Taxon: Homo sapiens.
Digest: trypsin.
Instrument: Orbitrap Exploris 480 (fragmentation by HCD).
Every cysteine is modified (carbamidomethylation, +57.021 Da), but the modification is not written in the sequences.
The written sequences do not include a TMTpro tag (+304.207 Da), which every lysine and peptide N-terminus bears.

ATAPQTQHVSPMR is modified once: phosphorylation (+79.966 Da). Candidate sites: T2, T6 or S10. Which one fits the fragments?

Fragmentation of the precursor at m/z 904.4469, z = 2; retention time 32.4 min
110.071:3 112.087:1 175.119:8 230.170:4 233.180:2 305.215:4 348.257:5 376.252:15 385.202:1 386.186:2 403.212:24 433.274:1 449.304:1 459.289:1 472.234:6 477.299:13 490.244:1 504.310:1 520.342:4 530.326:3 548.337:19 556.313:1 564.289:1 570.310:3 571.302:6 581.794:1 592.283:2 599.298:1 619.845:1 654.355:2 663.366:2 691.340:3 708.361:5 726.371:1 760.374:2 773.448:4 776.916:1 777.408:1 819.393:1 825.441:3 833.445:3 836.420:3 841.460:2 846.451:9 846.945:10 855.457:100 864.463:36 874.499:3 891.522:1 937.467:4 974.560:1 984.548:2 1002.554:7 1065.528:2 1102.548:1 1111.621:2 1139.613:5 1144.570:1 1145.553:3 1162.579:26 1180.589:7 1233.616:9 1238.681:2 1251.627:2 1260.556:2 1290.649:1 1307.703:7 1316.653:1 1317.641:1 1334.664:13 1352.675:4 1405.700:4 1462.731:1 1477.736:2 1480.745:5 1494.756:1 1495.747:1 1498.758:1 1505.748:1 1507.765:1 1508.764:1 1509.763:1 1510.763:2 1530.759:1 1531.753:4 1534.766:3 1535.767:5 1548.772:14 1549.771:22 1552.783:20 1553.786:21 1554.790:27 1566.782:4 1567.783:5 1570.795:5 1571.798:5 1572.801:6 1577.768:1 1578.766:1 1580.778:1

The site is S10: ATAPQTQHVS(ph)PMR. The observation of b8^2 at 570.310, b7 at 1002.554 and b8 at 1139.613 is consistent with S10 and inconsistent with T6. S10, not T2, is consistent with b2 at 477.299, b3 at 548.337 and b7 at 1002.554.

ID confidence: near certain, 99%
Matched peaks:
mz,ion
855.457,p-98^2
1162.579,y10-98
403.212,y3
548.337,b3
376.252,b1
477.299,b2
1334.664,y12-98
1233.616,y11-98
175.119,y1
1002.554,b7
1307.703,b10-98
472.234,y4-98
571.302,y5-98
1139.613,b8
708.361,y6-98
348.257,a1
520.342,a3
937.467,y8-98
305.215,whole tag
773.448,b5
110.071,imm(H)
530.326,b3-18
570.310,b8^2
836.420,y7-98
874.499,b6
1111.621,a8
654.355,b10-98^2
1238.681,b9
592.283,int PQTQH
984.548,b7-18
1260.556,y10
386.186,y3-17
1065.528,y9-98
459.289,b2-18
581.794,y10-98^2
619.845,b9^2
385.202,y3-18
449.304,a2
112.087,imm(R-17)
974.560,a7